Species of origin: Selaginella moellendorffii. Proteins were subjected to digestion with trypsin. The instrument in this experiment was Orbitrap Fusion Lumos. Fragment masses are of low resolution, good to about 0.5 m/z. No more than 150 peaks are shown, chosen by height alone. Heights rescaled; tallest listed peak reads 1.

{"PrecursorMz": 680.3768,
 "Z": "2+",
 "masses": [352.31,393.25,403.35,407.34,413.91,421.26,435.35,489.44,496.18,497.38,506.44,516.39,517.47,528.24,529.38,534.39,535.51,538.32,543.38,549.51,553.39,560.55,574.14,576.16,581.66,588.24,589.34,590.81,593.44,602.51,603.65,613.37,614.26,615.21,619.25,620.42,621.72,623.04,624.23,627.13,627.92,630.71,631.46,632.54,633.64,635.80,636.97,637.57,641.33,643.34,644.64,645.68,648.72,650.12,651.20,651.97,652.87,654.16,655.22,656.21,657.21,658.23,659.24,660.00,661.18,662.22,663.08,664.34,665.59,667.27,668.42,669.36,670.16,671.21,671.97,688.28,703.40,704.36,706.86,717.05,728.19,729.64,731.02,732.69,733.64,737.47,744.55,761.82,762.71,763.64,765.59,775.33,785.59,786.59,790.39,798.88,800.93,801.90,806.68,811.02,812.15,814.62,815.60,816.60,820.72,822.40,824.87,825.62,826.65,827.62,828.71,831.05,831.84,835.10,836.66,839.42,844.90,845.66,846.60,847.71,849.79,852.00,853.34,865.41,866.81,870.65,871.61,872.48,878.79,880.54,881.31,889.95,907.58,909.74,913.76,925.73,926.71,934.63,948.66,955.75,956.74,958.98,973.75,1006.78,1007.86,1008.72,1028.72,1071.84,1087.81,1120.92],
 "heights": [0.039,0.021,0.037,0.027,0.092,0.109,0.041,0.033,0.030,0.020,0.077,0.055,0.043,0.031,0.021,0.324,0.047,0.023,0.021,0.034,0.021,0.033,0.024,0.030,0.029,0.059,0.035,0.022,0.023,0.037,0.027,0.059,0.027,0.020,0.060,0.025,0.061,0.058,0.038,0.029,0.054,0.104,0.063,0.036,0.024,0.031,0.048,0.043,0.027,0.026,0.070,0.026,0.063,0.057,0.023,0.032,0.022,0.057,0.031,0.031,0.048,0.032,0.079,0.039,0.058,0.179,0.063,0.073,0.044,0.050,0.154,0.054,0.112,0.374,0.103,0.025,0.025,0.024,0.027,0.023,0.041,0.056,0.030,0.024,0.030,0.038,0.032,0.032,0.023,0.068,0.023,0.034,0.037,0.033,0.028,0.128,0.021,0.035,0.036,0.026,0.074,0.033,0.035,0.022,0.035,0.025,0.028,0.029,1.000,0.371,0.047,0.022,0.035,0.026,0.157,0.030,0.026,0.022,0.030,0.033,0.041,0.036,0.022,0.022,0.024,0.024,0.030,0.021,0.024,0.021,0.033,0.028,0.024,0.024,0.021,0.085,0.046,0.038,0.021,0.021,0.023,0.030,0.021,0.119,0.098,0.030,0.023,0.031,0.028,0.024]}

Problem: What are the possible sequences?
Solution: ITGYVPPGGPFVR (high)

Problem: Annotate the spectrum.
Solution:
413.91 → y8²⁺
421.26 → y3
435.35 → b4
516.39 → b5-H2O
534.39 → b5
535.51 → b5+i
671.21 → prec-H2O²⁺
785.59 → b8
826.65 → y8
827.62 → y8+i
925.73 → y9
926.71 → y9+i